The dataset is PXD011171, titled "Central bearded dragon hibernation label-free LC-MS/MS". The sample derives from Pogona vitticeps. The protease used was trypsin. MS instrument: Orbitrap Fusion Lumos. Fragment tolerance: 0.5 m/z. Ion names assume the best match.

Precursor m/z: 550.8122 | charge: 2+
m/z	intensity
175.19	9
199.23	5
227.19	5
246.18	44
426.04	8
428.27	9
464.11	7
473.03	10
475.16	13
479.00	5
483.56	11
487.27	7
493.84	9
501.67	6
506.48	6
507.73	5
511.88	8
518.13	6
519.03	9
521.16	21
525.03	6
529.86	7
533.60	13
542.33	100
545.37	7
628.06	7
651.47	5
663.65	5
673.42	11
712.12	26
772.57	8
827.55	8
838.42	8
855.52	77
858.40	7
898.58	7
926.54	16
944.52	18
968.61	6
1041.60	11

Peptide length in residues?
It has 10 residues.

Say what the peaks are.
ion	m/z
y1+ +R	175.19
y2+ +A	246.18
y5+ +VAE	545.37
y6+ +K	673.42
y9+ +AAE	944.52
y9++	473.03
b4+	428.27
b8+	855.52
b9+ +A	926.54
b8-NH3+	838.42
a8+	827.55
a9+	898.58

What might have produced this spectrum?
RAAEKVAEAR
ID confidence: secure

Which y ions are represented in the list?
y1, y2, y5, y6 and y9.